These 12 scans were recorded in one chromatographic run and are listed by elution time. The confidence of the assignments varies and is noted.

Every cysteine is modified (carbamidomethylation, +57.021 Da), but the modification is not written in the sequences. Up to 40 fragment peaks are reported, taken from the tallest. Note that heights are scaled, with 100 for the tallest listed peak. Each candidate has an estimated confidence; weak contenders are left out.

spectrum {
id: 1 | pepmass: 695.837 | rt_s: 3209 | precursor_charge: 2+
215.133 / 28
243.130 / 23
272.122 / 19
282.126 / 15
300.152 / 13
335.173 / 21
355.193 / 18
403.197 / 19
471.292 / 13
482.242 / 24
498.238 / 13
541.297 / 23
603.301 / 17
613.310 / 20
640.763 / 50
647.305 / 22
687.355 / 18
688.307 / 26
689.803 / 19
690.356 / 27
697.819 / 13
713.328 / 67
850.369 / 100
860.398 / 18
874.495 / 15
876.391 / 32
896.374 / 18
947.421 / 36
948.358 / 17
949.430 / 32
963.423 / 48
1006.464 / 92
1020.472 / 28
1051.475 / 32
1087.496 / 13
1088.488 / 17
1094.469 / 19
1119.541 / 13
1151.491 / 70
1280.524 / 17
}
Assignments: 272.122 is b3 | 300.152 is internal ELG | 541.297 is b6 | 850.369 is y7 | 949.430 is y8 | 1006.464 is y9 | 1119.541 is y10
Candidate: AAELGVDMNDISR
Confidence: very likely
Explained intensity: 26%
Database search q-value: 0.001

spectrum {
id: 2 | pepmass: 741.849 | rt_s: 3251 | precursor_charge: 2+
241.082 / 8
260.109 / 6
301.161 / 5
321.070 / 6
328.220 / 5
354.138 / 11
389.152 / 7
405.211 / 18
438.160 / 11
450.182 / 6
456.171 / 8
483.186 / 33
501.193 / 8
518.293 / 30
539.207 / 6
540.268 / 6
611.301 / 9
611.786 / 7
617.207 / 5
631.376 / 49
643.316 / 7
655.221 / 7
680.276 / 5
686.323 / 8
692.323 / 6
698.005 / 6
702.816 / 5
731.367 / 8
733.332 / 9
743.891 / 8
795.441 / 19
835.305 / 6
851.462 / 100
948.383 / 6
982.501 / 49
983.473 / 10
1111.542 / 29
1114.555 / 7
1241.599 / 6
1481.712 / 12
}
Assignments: 328.220 is internal ILT | 354.138 is b3-H2O | 405.211 is y3 | 483.186 is b4-H2O | 501.193 is b4 | 518.293 is y4 | 611.301 is y10-H2O++ | 611.786 is y10-NH3++ | 631.376 is y5 | 733.332 is precursor-NH3++ | 851.462 is y7 | 948.383 is b8-NH3 | 982.501 is y8 | 1111.542 is y9
Candidate: ENQEMGYILTER
Confidence: near certain
Explained intensity: 65%
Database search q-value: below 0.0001

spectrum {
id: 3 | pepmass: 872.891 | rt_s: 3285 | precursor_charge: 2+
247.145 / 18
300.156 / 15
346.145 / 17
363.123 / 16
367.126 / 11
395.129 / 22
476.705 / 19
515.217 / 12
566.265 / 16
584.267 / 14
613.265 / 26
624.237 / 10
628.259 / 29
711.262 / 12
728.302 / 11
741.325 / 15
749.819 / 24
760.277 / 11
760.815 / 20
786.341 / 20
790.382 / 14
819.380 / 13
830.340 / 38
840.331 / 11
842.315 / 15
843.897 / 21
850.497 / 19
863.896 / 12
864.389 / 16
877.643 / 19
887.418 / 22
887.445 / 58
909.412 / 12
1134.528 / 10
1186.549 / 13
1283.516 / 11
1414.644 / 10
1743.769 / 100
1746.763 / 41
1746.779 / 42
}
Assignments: 247.145 is b2 | 749.819 is y13++ | 790.382 is y7 | 840.331 is b7-H2O | 863.896 is precursor-H2O++ | 864.389 is precursor-NH3++ | 887.445 is y8
Candidate: VFSYDDMPEGQTDLK
Confidence: toss-up

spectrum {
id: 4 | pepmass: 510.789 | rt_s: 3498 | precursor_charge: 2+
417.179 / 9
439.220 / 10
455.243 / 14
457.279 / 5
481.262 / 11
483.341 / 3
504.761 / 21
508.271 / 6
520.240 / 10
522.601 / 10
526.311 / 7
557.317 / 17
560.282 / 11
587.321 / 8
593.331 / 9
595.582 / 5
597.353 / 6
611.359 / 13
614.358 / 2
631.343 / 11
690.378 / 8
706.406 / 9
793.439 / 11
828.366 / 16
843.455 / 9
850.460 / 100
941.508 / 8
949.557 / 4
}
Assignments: 593.331 is y5 | 706.406 is y6 | 793.439 is y7 | 850.460 is y8
Candidate: AVGSLDFIAK
Confidence: very likely
Explained intensity: 37%
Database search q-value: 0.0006

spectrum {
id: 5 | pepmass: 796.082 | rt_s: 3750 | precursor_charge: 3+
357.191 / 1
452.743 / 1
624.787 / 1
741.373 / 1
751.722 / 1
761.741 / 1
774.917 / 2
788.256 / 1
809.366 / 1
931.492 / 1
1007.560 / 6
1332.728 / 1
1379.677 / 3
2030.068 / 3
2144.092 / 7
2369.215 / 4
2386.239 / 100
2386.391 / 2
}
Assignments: 357.191 is b3 | 1007.560 is b9 | 1332.728 is b12 | 1379.677 is y12 | 2030.068 is y18 | 2144.092 is y19 | 2386.239 is precursor
Candidate: NKNSIISLHPDINTYTISEAR
Confidence: long shot
Next best: NKNSILSLHPDINTYTISEAR, long shot
These differ only by I and L, which have the same mass.

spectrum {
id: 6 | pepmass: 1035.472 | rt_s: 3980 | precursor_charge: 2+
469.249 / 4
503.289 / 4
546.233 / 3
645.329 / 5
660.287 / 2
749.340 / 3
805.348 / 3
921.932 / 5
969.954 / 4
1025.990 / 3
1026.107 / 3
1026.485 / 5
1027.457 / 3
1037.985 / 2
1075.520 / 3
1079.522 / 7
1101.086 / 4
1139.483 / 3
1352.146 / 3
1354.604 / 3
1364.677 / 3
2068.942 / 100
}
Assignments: 546.233 is b5 | 645.329 is y5 | 805.348 is b8 | 969.954 is y17++ | 1026.485 is precursor-H2O++ | 1079.522 is y9
Candidate: MPPGYTTGWTGEFENQVR
Confidence: very likely
Explained intensity: 15%
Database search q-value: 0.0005

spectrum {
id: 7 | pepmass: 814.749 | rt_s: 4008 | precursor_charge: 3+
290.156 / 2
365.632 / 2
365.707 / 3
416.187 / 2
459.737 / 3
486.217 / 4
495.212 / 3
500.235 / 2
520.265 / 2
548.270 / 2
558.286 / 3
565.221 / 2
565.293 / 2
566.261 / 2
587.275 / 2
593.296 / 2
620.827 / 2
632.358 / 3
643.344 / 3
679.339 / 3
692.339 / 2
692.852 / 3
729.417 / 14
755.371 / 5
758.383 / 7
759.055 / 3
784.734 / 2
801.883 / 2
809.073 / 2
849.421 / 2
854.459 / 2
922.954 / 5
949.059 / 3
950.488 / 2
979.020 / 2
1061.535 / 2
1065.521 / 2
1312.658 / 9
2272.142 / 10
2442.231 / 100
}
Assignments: 486.217 is b5 | 620.827 is y11-H2O++ | 632.358 is y5 | 692.339 is b13++ | 729.417 is y6 | 809.073 is precursor-NH3+++ | 950.488 is b9 | 979.020 is y17++ | 1312.658 is b12 | 2272.142 is y20 | 2442.231 is precursor
Candidate: AVADELHLTSFQAGCLPEDKLK
Confidence: very likely
Explained intensity: 66%
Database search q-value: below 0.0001

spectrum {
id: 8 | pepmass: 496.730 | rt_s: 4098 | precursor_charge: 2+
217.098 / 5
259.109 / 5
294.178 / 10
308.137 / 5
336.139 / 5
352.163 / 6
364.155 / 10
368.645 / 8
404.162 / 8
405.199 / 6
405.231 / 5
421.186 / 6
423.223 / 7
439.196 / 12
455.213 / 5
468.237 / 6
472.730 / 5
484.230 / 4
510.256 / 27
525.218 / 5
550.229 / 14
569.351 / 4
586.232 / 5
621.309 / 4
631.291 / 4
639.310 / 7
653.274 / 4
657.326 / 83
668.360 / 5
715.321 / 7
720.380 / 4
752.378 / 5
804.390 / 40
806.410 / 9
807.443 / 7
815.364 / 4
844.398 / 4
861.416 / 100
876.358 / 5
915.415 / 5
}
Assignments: 294.178 is y2 | 308.137 is a3 | 336.139 is b3 | 352.163 is internal GFF | 423.223 is y3 | 439.196 is internal GFFS | 510.256 is y4 | 639.310 is y5-H2O | 657.326 is y5 | 804.390 is y6 | 844.398 is y7-NH3 | 861.416 is y7
Candidate: MGFFSEFK
Confidence: near certain
Explained intensity: 65%
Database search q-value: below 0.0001

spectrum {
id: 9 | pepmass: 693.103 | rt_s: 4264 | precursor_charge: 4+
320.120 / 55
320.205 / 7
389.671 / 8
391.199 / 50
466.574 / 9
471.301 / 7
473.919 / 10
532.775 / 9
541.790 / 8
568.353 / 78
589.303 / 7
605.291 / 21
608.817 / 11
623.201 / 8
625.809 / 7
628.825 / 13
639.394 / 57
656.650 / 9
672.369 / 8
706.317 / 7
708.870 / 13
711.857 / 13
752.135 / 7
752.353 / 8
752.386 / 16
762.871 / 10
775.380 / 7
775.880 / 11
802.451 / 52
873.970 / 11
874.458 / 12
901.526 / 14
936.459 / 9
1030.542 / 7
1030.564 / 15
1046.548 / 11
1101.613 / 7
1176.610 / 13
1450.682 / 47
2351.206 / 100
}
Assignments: 320.120 is b3 | 320.205 is y6++ | 391.199 is internal DKF | 471.301 is y4 | 568.353 is y5 | 605.291 is internal PYTDK | 608.817 is y11++ | 639.394 is y6 | 802.451 is y7 | 873.970 is y16++ | 901.526 is y8 | 1030.564 is y9 | 1101.613 is y10 | 2351.206 is y21
Candidate: FGDVPYTDKFLAQADAEVYAPAKPR
Confidence: very likely
Explained intensity: 63%
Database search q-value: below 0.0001

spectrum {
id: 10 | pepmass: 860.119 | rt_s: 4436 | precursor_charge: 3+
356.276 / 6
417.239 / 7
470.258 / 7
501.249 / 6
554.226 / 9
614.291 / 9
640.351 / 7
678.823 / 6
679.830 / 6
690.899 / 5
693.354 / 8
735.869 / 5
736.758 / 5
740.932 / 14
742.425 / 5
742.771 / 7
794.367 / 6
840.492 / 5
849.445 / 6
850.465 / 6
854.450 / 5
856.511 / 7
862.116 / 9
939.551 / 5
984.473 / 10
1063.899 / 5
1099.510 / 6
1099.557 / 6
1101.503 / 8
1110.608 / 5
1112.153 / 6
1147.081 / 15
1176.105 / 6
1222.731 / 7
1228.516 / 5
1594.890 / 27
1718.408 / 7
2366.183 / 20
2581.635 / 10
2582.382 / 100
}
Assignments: 417.239 is y3 | 470.258 is b9++ | 678.823 is y11++ | 693.354 is y5 | 854.450 is precursor-NH3+++ | 984.473 is y8 | 1099.510 is y9 | 1222.731 is b12 | 1594.890 is b15 | 2366.183 is y21
Candidate: VIGIIDRDGGLIKEDGFSFEEIR
Confidence: very likely
Explained intensity: 26%
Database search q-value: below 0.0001

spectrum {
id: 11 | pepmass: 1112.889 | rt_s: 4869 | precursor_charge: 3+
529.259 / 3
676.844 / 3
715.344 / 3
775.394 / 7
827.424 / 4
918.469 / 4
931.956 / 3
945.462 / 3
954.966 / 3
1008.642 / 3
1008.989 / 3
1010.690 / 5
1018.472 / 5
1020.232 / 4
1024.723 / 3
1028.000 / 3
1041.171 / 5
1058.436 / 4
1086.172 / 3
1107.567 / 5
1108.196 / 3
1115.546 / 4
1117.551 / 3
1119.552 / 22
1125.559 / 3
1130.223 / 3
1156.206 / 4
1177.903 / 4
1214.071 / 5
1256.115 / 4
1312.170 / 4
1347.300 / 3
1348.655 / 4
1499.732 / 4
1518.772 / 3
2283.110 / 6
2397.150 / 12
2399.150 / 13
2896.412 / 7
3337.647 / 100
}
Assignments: 529.259 is b5 | 775.394 is y14++ | 827.424 is b8 | 945.462 is y17-H2O++ | 1028.000 is y18++ | 1312.170 is y23++ | 2283.110 is y20 | 2397.150 is y21
Candidate: LDNVSNALINNNFPFNPTDIFIEADGKDTK
Confidence: toss-up

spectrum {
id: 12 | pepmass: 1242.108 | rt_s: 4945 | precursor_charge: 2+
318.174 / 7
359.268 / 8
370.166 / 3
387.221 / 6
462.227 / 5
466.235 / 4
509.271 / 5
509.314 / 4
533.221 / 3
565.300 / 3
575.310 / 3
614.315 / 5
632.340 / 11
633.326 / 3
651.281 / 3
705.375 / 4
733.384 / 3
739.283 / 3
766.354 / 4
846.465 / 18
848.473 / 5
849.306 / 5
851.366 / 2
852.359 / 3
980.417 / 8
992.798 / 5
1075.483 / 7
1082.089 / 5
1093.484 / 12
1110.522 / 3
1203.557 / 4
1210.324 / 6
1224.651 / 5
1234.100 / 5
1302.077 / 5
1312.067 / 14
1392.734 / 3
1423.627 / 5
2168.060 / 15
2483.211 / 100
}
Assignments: 462.227 is y5 | 575.310 is y6 | 614.315 is y7-H2O | 632.340 is y7 | 733.384 is y8 | 846.465 is y9 | 851.366 is b7 | 980.417 is b8 | 1075.483 is b9-H2O | 1093.484 is b9 | 2168.060 is y20 | 2483.211 is precursor
Candidate: SIDVCEFELPNFSVLTGLNGSGK
Confidence: very likely
Explained intensity: 59%
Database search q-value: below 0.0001

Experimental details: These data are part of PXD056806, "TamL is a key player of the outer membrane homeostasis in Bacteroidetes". The analysed material came from Flavobacterium johnsoniae. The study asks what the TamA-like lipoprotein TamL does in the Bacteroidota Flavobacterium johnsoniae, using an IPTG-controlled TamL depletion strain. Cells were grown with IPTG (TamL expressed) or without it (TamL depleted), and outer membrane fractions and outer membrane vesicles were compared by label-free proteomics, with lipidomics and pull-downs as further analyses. Experimental condition: medium: CYE medium. The proteins underwent trypsin digestion. Data were collected on timsTOF Pro.